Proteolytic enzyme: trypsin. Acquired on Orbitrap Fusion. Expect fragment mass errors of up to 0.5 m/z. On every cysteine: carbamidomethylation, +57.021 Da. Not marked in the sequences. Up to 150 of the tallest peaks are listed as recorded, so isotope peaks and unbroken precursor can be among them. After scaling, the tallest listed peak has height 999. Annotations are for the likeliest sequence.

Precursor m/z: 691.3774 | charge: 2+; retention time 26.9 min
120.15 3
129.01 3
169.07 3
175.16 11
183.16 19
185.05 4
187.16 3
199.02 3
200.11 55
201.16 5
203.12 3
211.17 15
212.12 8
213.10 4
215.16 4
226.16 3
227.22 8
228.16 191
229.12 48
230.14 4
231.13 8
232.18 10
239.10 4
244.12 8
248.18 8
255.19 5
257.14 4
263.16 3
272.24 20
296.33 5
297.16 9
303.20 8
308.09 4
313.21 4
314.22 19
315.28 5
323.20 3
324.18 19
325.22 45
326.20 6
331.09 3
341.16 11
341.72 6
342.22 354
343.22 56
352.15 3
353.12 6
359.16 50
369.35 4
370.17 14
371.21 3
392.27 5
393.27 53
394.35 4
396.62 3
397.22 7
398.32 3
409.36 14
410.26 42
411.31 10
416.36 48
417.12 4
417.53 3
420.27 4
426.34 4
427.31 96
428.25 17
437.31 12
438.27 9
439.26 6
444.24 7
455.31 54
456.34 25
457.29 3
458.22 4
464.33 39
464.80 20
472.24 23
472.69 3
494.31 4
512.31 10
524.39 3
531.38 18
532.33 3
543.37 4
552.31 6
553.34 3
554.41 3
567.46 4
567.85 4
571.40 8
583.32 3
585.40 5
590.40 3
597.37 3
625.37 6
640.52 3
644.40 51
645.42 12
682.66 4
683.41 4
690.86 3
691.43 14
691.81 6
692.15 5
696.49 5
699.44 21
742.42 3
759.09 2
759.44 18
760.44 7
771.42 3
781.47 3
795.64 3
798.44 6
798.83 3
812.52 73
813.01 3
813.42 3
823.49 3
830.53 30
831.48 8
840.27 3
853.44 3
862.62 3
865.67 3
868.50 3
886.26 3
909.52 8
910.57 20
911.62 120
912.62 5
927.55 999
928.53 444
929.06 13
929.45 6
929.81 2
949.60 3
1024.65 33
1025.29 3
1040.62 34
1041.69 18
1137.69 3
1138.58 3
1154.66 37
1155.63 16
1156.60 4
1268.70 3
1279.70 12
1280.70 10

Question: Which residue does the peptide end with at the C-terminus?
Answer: Arginine, R.

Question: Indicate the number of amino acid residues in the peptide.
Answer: Number of residues: 13.

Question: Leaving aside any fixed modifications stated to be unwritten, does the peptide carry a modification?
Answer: Negative.

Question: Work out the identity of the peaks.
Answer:
927.55: y9
928.53: y9 isotope
342.22: b3
228.16: b2
427.31: a4
812.52: y8-H2O
200.11: a2
455.31: b4
644.40: y6
416.36: y4
325.22: b3-NH3
464.33: y9²⁺
1154.66: y11
1040.62: y10
830.53: y8
1041.69: y10 isotope
1155.63: y11 isotope
645.42: y6 isotope
831.48: y8 isotope

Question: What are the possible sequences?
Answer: LNNIPADIDLAGR
Probability: 99%

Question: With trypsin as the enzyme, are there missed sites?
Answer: No missed cleavages.